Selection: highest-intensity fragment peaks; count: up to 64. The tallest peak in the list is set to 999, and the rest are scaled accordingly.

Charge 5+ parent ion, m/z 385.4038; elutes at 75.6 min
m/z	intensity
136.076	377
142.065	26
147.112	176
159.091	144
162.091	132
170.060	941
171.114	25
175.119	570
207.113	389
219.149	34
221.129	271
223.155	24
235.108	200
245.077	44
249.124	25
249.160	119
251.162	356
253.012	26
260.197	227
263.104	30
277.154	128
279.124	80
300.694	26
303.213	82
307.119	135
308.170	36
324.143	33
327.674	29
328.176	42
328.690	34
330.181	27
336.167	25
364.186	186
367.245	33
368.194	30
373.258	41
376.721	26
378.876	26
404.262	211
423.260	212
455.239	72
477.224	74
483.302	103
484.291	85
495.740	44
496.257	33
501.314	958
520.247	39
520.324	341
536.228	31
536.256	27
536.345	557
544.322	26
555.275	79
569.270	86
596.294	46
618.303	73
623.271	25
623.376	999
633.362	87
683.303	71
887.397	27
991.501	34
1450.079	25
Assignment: WHLGFYKEDFVPTKR, probability 99%
PTMs: none; Elemental formula: C93H131N23O22; Precursor mass error: -0.7 ppm; Cleavages seen: 7 of 14; Protein's organism: Nematostella vectensis
Labelled peaks: Imm-Y (136.076), Imm-W (159.091), y1+ (175.119), y4++ (251.162), y5++ (300.694), y2+ (303.213), internal-HLG (308.170), b2+ (324.143), y3+ (404.262), internal-HLGF (455.239), y4-H2O+ (483.302), y4-NH3+ (484.291), y8++ (496.257), y4+ (501.314), y8+ (991.501)

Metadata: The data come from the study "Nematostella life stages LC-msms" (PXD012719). Material from Nematostella vectensis was analysed. The peptides result from digestion with trypsin. Acquisition: HCD on Q Exactive.